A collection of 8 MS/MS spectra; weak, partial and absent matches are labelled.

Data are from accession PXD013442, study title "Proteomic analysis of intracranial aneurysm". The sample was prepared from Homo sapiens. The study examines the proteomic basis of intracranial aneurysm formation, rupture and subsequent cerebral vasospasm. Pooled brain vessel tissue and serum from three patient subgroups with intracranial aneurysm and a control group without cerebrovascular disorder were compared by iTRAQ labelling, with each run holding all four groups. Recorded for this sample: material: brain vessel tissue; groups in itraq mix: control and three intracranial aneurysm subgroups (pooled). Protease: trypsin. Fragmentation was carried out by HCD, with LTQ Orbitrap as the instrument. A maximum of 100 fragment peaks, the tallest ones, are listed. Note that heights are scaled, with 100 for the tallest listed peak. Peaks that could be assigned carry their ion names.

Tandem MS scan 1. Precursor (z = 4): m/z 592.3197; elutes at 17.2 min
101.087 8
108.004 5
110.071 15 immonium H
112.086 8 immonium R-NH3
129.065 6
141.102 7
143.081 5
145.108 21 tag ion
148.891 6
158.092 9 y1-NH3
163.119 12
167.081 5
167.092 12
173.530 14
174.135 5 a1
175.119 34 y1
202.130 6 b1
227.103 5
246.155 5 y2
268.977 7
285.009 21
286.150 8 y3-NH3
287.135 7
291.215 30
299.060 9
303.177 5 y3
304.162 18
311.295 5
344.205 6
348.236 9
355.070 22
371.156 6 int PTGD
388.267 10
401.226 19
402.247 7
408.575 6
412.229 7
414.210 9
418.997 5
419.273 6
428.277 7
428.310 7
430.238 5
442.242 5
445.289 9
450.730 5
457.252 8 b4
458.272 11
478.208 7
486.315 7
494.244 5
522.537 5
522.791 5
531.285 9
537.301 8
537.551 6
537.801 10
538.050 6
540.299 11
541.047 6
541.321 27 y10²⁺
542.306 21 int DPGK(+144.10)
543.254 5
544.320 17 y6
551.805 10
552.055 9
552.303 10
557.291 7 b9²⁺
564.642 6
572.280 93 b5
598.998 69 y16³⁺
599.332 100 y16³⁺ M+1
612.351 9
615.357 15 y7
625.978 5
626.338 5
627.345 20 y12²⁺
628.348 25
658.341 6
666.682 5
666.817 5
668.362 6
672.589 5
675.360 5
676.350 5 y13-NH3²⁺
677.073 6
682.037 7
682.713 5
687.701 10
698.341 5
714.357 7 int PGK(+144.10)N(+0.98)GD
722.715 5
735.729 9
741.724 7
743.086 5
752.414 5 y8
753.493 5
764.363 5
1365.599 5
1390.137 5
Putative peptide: (+144.10)-GPTGDPGK(+144.10)N(+0.98)GDK(+144.10)GHAGLAGAR (prob. 90%)
Theoretical neutral mass: 2365.2464 Da; Explained intensity: 46%; Taxon: Homo sapiens

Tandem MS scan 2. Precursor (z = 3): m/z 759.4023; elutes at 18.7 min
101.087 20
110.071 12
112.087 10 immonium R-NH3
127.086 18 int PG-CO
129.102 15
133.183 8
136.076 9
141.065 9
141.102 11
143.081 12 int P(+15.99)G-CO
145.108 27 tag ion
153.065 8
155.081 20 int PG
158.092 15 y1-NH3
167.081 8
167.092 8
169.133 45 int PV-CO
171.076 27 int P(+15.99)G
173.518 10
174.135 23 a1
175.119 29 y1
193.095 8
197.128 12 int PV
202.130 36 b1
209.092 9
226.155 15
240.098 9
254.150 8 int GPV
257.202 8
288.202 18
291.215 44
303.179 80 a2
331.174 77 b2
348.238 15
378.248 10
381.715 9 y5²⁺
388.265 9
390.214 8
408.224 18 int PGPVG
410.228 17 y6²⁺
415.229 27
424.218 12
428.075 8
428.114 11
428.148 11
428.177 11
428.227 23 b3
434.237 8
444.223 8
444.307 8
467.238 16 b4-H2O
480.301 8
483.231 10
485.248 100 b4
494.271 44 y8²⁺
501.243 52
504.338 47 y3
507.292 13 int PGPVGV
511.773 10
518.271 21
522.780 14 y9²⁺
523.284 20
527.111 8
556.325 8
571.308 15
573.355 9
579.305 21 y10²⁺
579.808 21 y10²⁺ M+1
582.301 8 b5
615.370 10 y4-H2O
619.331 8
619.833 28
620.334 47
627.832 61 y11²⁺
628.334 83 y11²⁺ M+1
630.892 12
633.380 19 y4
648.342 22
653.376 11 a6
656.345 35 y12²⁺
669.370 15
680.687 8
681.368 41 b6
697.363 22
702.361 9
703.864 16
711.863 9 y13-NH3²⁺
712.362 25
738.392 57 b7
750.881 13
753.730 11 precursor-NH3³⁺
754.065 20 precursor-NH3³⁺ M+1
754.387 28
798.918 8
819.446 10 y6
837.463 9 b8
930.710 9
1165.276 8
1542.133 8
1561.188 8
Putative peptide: (+144.10)-GEPGPVGVQGPP(+15.99)GPAGEEGK(+144.10)R (prob. 70%)

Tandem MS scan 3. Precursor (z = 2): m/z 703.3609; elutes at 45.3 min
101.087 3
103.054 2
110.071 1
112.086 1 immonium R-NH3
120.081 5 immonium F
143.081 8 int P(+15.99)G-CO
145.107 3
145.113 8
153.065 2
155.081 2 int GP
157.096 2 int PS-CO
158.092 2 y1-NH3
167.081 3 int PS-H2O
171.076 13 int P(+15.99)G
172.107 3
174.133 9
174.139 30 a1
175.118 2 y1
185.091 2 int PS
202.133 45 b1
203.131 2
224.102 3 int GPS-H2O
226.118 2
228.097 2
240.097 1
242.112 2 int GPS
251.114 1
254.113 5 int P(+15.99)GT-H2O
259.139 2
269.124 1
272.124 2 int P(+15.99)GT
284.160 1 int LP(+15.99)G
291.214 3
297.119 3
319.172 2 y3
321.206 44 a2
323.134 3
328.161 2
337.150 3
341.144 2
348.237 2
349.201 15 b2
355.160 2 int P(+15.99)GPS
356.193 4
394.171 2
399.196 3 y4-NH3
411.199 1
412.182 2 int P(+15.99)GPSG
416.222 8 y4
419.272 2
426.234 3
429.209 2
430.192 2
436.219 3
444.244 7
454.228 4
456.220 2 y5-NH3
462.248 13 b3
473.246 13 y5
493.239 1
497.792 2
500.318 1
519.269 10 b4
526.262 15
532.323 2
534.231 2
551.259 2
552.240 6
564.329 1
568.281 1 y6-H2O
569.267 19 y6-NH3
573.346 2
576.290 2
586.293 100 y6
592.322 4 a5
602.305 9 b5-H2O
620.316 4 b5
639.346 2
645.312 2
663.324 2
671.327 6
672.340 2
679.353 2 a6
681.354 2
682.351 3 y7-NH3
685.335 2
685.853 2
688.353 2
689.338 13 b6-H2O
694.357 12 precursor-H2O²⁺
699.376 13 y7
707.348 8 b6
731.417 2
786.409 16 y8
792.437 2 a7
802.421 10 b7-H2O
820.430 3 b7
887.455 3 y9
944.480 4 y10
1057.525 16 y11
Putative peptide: (+144.10)-GFP(+15.99)GTSLP(+15.99)GPSGR (prob. 90%)
Theoretical neutral mass: 1404.7119 Da; Explained intensity: 76%; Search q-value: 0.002; Taxon: Homo sapiens

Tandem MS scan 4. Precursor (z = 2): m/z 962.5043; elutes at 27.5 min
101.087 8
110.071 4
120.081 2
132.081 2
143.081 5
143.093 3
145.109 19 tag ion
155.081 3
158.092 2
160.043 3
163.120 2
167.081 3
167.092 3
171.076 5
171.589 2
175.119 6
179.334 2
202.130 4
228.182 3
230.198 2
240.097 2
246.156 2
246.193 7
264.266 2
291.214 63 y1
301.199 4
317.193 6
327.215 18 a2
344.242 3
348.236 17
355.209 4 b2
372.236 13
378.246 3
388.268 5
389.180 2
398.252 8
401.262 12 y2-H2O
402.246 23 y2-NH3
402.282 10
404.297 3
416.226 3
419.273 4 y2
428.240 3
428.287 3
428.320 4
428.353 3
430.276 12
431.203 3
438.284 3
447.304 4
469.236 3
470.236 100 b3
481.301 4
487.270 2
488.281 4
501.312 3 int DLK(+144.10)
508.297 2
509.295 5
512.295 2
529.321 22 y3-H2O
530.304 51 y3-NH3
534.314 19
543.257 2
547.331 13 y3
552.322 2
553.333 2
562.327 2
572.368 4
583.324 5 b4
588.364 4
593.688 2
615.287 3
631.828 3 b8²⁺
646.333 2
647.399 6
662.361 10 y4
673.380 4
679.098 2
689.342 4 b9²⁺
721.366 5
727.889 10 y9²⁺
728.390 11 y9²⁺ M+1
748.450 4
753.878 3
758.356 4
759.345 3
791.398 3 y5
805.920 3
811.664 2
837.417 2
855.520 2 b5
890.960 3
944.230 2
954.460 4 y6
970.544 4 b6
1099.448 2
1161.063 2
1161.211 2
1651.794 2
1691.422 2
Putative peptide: (+144.10)-E(-18.01)VDLK(+144.10)DYEDQQK(+144.10) (prob. 70%); (+144.10)-EVD(-18.01)LK(+144.10)DYEDQQK(+144.10) (prob. 15%)
The fragments leave the site open.
Taxon: Homo sapiens

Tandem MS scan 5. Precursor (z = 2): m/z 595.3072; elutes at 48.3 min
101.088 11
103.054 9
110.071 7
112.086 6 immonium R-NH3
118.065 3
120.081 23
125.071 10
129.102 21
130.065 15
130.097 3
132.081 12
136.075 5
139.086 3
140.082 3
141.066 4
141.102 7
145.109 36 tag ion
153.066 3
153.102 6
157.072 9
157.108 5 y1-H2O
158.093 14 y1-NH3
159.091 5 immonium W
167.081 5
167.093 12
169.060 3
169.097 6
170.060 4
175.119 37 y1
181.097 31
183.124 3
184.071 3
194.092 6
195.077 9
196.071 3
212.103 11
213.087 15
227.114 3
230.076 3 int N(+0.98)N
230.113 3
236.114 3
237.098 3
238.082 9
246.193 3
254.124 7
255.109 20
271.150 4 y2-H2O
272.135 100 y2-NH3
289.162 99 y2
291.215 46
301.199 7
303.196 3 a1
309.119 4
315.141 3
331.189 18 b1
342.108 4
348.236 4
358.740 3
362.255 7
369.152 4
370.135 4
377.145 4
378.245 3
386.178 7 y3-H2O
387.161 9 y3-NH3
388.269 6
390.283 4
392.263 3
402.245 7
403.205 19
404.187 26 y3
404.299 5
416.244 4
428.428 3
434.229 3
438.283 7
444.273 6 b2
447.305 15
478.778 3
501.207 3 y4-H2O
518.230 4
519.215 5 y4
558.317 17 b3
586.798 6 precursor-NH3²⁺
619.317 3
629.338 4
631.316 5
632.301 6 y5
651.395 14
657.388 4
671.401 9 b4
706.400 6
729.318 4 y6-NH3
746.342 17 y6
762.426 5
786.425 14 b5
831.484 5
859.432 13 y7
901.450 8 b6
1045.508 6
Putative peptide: (+144.10)-WINLDN(+0.98)NR (prob. 99%)
Theoretical neutral mass: 1188.6009 Da; Explained intensity: 47%; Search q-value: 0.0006; Taxon: Homo sapiens

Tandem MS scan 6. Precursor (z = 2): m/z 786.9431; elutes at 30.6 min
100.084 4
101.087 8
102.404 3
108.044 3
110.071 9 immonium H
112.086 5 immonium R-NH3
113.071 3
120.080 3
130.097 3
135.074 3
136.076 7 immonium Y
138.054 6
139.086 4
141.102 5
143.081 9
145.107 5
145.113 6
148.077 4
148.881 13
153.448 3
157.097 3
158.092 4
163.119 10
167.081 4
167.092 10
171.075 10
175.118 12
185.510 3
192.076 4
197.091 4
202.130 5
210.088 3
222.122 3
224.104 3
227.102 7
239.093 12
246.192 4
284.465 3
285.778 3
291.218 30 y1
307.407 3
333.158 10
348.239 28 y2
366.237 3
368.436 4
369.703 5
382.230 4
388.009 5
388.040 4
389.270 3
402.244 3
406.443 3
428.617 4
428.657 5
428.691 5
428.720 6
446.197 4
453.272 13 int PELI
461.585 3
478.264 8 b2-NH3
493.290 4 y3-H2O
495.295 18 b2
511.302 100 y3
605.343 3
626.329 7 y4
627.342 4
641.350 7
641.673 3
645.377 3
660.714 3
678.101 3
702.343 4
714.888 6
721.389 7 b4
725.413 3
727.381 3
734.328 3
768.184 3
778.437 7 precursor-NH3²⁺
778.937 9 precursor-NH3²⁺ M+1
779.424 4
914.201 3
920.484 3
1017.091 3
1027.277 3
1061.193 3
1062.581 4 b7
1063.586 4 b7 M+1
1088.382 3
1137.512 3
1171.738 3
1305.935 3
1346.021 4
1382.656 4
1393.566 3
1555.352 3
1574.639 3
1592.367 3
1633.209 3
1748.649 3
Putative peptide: (+144.10)-H(+57.02)RPELIDYGK(+144.10) (prob. 75%)

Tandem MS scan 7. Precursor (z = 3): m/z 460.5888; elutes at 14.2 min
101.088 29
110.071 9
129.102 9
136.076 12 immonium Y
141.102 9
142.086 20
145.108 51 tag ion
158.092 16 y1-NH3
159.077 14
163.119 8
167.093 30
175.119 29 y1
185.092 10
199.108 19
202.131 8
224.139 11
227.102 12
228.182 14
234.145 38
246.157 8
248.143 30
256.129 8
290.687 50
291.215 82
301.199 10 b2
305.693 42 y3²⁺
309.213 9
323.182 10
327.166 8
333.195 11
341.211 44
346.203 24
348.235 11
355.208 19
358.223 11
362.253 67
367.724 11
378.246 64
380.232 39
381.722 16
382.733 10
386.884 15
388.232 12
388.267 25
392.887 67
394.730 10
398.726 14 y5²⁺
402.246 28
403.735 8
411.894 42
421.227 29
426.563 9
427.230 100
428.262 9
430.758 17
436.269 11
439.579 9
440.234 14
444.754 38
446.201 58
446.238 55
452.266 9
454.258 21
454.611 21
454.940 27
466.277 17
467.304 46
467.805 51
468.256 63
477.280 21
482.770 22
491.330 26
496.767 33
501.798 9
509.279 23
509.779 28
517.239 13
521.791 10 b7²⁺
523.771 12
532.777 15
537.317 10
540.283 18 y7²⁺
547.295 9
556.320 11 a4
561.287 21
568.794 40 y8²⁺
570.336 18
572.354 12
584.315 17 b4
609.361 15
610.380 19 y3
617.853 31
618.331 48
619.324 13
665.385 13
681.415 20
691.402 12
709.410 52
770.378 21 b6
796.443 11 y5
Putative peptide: (+144.10)-VGPE(+57.02)ADK(+144.10)YR (prob. 40%)

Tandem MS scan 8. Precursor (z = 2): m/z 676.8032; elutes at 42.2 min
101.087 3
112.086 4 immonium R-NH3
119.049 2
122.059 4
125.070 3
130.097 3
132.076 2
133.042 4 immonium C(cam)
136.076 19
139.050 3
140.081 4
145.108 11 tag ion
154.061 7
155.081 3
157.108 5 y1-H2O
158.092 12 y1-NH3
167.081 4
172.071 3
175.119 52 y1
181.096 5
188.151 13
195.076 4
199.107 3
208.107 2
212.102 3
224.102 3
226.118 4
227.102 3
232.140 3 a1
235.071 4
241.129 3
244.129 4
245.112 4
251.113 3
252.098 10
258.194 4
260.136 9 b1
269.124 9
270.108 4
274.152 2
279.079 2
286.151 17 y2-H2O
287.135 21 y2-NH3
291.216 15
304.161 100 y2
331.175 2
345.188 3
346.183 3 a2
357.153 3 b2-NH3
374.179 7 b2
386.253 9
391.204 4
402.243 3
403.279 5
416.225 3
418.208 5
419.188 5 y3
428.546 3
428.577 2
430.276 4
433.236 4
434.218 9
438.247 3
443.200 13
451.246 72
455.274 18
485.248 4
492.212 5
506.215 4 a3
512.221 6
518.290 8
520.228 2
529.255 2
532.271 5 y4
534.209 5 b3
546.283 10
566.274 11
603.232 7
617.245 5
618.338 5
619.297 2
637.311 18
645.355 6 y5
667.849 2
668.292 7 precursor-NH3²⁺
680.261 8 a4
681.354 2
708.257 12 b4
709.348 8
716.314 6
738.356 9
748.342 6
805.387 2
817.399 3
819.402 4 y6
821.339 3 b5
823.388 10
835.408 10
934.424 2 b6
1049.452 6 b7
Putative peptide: (+144.10)-DNC(+57.02)C(+71.04)ILDER (prob. 90%)
Theoretical neutral mass: 1351.5982 Da; Explained intensity: 40%; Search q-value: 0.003; Taxon: Homo sapiens